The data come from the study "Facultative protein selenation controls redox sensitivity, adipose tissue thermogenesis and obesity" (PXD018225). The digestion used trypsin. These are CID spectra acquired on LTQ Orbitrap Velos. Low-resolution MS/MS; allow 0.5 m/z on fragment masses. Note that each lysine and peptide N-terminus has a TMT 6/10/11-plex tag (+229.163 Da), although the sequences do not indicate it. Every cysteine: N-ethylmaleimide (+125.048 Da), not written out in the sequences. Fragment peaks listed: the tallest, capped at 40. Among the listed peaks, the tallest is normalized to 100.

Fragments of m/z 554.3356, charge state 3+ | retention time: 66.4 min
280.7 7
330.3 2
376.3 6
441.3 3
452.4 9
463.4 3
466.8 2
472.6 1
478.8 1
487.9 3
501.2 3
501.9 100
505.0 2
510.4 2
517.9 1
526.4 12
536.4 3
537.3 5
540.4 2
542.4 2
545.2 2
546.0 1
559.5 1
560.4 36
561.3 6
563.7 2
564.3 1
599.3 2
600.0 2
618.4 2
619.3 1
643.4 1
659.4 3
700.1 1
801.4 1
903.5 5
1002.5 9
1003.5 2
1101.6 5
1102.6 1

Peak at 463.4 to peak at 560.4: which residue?
Gap: 97.0 | Match: proline (P) | Residue mass: 97.1

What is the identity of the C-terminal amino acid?
Lysine [K].

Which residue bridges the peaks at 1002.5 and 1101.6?
The difference is 99.1, which corresponds to valine (V), residue mass 99.1.

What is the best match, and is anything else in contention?
IFQPGMVVPSK
Reliability: firm, 99%
Other possibilities: none

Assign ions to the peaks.
280.7 is y3^2, 330.3 is y4^2, 376.3 is y1, 452.4 is b6^2, 463.4 is y2, 501.9 is b7^2, 560.4 is y3, 561.3 is y3 13C, 600.0 is b9^2, 659.4 is y4, 903.5 is b6, 1002.5 is b7, 1003.5 is b7 13C, 1101.6 is b8, 1102.6 is b8 13C

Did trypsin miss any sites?
No site was missed.